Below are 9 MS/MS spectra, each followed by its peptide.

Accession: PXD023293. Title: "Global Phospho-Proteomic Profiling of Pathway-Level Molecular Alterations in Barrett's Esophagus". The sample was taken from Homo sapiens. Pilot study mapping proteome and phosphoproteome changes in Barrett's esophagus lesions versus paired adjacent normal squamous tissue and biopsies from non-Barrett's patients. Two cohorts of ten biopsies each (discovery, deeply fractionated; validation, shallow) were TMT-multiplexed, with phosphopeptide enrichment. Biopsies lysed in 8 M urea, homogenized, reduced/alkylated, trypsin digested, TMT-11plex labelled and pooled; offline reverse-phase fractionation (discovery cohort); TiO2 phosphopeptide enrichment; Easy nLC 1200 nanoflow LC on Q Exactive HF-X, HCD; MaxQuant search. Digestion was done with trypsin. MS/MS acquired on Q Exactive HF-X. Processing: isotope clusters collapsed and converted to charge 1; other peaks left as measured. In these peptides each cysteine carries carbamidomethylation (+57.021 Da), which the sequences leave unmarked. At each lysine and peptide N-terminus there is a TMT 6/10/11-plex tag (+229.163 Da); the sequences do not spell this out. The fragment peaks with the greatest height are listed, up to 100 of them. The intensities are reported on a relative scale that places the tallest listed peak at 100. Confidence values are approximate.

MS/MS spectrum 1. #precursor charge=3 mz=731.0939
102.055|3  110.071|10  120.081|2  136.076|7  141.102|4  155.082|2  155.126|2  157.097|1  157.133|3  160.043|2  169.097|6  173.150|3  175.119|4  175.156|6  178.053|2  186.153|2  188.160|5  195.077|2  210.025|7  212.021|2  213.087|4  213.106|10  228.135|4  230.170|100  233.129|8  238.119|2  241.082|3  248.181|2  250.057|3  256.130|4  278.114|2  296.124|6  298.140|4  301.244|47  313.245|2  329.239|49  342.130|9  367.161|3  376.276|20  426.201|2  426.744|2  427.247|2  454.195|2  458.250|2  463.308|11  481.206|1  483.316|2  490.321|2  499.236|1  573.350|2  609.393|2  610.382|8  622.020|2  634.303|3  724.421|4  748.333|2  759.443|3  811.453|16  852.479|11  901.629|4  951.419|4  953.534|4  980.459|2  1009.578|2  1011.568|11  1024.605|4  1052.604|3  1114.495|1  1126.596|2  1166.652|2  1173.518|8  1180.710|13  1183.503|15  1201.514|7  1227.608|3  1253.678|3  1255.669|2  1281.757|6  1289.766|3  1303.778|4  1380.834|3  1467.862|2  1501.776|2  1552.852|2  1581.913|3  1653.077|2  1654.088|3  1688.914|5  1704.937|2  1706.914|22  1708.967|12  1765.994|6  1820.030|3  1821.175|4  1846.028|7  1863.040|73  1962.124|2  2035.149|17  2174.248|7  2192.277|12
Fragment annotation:
376.276 y_1 +K
463.308 y_2 +S
610.382 y_3 +F
724.421 y_4 +N
811.453 y_5 +S
1011.568 y_7 +TV
1126.596 y_8 +D
1708.967 y_11 +PKQ
1765.994 y_12 +G
1863.040 y_13 +P
329.239 b_1 +V
483.316 b_3 +PG
1180.710 b_7
1281.757 b_8 +T
1380.834 b_9 +V
1467.862 b_10 +S
1581.913 b_11 +N
1846.028 y_13-NH3
301.244 a_1
155.082 int(PG)
609.393 int(PGPK)
852.479 int(PGPKQD)
120.081 Imm-F
230.170 tag ion
Rank 1: VPGPKQDTVSNFSK
Assignment confidence: secure

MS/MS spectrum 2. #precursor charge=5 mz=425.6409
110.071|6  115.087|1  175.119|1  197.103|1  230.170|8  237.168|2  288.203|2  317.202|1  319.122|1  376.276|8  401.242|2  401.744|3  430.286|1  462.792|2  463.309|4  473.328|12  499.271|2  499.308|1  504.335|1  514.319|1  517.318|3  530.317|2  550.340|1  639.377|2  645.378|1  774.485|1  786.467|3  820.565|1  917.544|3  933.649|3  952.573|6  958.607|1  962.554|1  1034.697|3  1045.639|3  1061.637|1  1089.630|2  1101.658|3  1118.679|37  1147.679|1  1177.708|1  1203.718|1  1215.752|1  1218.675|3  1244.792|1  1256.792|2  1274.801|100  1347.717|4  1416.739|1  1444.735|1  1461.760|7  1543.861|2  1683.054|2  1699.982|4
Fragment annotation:
376.276 y_1 +K
463.309 y_2 +S
550.340 y_3 +S
952.573 b_4
1089.630 b_5 +H
1218.675 b_6 +E
1347.717 b_7 +E
1461.760 b_8 +N
1444.735 b_8-NH3
1061.637 a_5
110.071 Imm-H
230.170 tag ion
Rank 1: KNNHHEENISSK
Assignment confidence: secure

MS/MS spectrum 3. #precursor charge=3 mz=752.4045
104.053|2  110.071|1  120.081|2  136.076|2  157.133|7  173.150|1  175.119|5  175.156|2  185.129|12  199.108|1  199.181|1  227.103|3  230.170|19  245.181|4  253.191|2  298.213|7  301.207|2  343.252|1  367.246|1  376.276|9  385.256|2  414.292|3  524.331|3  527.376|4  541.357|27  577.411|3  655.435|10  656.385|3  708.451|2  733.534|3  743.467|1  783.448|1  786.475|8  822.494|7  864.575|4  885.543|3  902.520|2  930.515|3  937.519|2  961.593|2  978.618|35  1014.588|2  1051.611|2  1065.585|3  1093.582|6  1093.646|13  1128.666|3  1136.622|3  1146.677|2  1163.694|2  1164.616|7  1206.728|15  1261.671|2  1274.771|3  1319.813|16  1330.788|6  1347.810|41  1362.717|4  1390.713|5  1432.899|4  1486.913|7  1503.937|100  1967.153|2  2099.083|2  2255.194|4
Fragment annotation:
175.119 y_1 +R
541.357 y_4 +PLR
656.385 y_5 +D
301.207 b_1 +A
414.292 b_2 +L
527.376 b_3 +L
655.435 b_4 +Q
786.475 b_5 +M
885.543 b_6 +V
1014.588 b_7 +E
524.331 y_4-NH3
2255.194 precursor
104.053 Imm-M
230.170 tag ion
Rank 1: ALLQMVEAAGAAEDDPLRR
Assignment confidence: secure

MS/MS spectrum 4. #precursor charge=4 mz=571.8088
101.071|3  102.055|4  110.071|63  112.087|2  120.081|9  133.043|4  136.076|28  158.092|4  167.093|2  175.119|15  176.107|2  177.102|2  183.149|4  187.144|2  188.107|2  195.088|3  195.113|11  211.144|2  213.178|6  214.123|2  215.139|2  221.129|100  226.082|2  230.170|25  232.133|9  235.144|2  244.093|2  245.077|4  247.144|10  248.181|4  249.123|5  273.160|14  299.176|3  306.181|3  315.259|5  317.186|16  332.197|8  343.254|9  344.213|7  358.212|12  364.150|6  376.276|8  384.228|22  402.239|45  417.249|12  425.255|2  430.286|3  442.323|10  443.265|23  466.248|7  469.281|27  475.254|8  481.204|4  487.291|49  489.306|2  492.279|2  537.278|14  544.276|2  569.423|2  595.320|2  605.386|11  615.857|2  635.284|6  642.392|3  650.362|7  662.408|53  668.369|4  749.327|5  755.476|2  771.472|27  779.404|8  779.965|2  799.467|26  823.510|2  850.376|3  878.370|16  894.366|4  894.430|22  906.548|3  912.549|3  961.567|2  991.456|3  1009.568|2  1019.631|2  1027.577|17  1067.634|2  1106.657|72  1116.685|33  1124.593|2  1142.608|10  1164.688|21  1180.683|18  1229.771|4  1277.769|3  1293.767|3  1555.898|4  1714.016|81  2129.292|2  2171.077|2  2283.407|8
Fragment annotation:
175.119 y_1 +R
466.248 y_4 +PHG
823.510 y_5 +K
1180.683 y_8 +PIM[Oxidation]
1293.767 y_9 +L
344.213 b_1 +N
475.254 b_2 +M
635.284 b_3 +C
749.327 b_4 +N
878.370 b_5 +E
991.456 b_6 +L
158.092 y_1-NH3
906.548 y_6-CH4SO
1019.631 y_7-CH4SO
1116.685 y_8-CH4SO
1229.771 y_9-CH4SO
850.376 a_5
1142.608 precursor++
102.055 Imm-E
110.071 Imm-H
112.087 Imm-R-NH3
133.043 Imm-C(cam)
230.170 tag ion
Rank 1: NMCNELLPIM[Oxidation]KPHGR
Assignment confidence: probable

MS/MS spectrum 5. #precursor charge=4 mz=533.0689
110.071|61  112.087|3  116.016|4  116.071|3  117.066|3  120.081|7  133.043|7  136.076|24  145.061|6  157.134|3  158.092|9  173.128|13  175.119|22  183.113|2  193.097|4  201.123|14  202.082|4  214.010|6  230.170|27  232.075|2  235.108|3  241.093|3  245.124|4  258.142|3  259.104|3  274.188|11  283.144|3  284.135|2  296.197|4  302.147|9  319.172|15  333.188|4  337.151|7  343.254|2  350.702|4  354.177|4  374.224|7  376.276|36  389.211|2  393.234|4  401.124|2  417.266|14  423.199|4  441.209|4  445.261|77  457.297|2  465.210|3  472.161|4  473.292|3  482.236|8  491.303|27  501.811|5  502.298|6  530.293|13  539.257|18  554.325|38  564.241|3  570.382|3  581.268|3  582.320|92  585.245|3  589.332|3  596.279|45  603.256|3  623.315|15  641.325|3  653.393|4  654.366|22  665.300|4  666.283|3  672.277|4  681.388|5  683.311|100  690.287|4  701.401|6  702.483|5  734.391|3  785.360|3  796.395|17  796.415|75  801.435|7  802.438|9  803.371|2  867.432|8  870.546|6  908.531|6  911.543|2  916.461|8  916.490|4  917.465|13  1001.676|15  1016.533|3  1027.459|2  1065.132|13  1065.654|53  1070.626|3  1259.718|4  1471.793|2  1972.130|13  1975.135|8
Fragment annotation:
175.119 y_1 +R
702.483 y_4 +KVA
1259.718 y_9
1471.793 y_11 +PD
870.546 b_4
1070.626 b_6 +AE
158.092 y_1-NH3
1065.132 precursor++
112.087 Imm-R-NH3
230.170 tag ion
Rank 1: KAPDAEELDKVAR
Assignment confidence: probable

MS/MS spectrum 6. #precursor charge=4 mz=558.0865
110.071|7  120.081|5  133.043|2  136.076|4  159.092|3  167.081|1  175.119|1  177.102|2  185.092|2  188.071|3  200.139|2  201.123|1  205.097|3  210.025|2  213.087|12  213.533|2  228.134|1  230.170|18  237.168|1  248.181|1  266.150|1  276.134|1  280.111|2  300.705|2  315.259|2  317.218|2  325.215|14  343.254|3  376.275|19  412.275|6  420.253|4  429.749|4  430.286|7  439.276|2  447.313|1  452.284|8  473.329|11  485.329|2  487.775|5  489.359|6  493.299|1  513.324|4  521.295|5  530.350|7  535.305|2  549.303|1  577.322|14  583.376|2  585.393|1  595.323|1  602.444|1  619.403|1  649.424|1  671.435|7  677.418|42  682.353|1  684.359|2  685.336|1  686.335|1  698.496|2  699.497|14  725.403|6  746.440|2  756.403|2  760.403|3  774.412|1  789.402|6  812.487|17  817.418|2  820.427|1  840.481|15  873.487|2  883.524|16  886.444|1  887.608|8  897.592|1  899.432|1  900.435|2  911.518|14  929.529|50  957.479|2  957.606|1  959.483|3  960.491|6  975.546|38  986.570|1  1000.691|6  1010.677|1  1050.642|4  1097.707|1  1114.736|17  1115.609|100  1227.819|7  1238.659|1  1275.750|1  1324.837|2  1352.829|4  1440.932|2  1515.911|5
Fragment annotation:
376.275 y_1 +K
473.329 y_2 +P
237.168 y_2++
530.350 y_3 +G
887.608 y_4 +K
1000.691 y_5 +L
1114.736 y_6 +N
1227.819 y_7 +L
671.435 y_8++ +N
1440.932 y_9 +V
343.254 b_1 +I
430.286 b_2 +S
577.322 b_3 +M[Oxidation]
789.402 b_5 +PD
513.324 y_3-NH3
1097.707 y_6-NH3
1324.837 y_8-NH3
412.275 b_2-H2O
725.403 b_5-CH4SO
315.259 a_1
585.393 int(NLK)
230.170 tag ion
Rank 1: ISM[Oxidation]PDVNLNLKGPK
Assignment confidence: secure

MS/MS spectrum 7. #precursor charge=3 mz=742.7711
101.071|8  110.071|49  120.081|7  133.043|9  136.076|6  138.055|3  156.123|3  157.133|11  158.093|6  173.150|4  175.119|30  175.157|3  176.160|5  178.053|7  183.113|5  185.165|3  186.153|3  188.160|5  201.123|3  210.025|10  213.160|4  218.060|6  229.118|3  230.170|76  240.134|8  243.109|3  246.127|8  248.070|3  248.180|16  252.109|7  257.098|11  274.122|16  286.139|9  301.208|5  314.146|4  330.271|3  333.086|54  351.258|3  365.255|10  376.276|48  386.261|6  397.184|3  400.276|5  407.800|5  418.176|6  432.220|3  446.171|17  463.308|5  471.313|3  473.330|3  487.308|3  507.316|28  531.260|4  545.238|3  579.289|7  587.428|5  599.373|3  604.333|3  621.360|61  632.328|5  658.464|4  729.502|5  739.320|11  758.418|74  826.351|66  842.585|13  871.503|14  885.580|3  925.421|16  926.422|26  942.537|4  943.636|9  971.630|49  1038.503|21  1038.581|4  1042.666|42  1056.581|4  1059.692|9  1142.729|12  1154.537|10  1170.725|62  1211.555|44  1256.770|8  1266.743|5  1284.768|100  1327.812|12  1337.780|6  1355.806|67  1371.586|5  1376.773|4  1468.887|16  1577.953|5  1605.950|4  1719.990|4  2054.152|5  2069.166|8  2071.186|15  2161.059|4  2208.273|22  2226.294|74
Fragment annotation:
376.276 y_1 +K
507.316 y_2 +M
621.360 y_3 +N
758.418 y_4 +H
871.503 y_5 +L
942.537 y_6 +A
1056.581 y_7 +N
587.428 b_1 +K
658.464 b_2 +A
729.502 b_3 +A
365.255 b_3++
842.585 b_4 +L
971.630 b_5 +E
1042.666 b_6 +A
1170.725 b_7 +Q
1284.768 b_8 +N
1355.806 b_9 +A
1468.887 b_10 +L
1605.950 b_11 +H
1719.990 b_12 +N
604.333 y_3-NH3
943.636 a_5
1142.729 a_7
1256.770 a_8
1327.812 a_9
1577.953 a_11
2226.294 precursor
243.109 int(QN)
252.109 int(HN)
314.146 int(AQN)
101.071 Imm-Q
110.071 Imm-H
230.170 tag ion
Rank 1: KAALEAQNALHNMK
Assignment confidence: secure

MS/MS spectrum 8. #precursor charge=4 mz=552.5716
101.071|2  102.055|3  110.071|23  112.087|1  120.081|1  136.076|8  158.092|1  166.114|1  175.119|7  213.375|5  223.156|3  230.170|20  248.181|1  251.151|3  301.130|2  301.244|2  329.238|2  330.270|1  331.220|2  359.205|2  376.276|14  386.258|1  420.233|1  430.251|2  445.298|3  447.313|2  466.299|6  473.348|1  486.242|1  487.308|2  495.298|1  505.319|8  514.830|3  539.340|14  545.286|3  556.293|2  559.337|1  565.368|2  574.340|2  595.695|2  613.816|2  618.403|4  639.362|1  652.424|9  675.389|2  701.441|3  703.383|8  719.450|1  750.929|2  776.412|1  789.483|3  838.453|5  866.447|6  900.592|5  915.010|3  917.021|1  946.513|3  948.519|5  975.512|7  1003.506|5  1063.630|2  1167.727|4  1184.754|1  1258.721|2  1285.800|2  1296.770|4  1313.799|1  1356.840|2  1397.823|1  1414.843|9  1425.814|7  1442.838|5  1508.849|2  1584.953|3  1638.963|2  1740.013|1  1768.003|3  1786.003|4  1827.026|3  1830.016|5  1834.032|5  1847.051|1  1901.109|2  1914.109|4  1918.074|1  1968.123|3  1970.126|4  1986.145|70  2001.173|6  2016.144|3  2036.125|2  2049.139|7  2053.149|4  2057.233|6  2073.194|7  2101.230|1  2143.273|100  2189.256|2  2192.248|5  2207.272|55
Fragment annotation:
376.276 y_1 +K
505.319 y_2 +E
618.403 y_3 +L
430.251 b_2 +EA
900.592 b_4 +LK
514.830 b_5++ +Q
1184.754 b_6 +R
1313.799 b_7 +E
1442.838 b_8 +E
487.308 y_2-H2O
701.441 y_4-CH4SO
1167.727 b_6-NH3
1296.770 b_7-NH3
1425.814 b_8-NH3
1638.963 b_10-CH4SO
1768.003 b_11-CH4SO
331.220 a_1
1285.800 a_7
1414.843 a_8
2207.272 precursor
101.071 Imm-Q
102.055 Imm-E
112.087 Imm-R-NH3
230.170 tag ion
Rank 1: EALKQREEM[Oxidation]LEK
Assignment confidence: probable

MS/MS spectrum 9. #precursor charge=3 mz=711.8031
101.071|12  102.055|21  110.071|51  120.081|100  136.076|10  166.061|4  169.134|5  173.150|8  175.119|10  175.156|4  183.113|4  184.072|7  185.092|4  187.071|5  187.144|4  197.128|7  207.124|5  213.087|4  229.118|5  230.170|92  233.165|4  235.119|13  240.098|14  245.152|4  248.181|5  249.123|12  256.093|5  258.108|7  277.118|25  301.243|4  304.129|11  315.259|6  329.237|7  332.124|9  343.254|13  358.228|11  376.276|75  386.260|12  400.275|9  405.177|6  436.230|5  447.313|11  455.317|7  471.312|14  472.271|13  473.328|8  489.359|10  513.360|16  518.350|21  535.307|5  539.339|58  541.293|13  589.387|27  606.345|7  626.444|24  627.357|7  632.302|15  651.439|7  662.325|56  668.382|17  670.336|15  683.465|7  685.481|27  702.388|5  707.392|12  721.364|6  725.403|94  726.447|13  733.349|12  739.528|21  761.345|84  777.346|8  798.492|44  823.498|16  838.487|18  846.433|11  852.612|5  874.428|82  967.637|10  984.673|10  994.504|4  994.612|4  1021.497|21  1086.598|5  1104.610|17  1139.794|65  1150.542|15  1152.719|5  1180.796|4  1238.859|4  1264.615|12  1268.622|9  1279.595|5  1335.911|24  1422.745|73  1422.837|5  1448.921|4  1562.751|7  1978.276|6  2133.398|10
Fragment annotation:
376.276 y_1 +K
489.359 y_2 +I
685.481 y_4 +PV
1139.794 y_6 +PK
1238.859 y_7 +V
1335.911 y_8 +P
343.254 b_1 +L
471.312 b_2 +Q
683.465 b_4 +VL
798.492 b_5 +D
994.612 b_7 +PV
1448.921 b_9 +PK
513.360 y_5-NH3++
315.259 a_1
2133.398 precursor
101.071 Imm-Q
230.170 tag ion
Rank 1: LQVLDPVPKPVIK
Assignment confidence: secure